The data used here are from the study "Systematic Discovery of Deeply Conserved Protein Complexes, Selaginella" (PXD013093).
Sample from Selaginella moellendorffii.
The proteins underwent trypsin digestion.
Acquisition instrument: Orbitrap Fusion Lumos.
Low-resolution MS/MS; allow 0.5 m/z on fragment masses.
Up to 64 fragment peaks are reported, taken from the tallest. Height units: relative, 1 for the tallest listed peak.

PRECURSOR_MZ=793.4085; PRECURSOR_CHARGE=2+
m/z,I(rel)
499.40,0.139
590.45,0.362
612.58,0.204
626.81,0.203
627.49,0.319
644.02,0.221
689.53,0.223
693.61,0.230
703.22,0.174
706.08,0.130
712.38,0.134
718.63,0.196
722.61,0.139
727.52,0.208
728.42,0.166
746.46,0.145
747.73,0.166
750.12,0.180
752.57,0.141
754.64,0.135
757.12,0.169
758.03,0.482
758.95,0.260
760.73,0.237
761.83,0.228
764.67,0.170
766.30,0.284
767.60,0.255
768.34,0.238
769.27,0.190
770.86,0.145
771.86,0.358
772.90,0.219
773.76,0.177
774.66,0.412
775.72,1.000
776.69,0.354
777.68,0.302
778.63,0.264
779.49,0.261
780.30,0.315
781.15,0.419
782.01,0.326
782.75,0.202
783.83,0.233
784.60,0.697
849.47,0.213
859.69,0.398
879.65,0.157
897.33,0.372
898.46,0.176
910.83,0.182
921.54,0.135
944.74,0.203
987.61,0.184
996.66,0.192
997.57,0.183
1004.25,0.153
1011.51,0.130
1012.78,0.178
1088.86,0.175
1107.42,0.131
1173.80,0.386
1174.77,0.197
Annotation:
590.45 → y5
689.53 → y6 +V
859.69 → y8 +GL
987.61 → y9 +Q
1173.80 → y11 +GE
644.02 → y12++ +L
693.61 → y13++ +V
758.03 → y14++ +E
727.52 → b7
996.66 → b10 +GLV
879.65 → b9-H2O
1174.77 → y11 isotope
Leading candidate: AEVLGEQGLVDEAQK
Estimated confidence: high
Formula: C67H112N18O26
Mass error: +1.8 ppm
Share of listed intensity explained: 21%
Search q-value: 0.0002
Order not shown by the fragments: G5-E6, G8-L9, D11-K15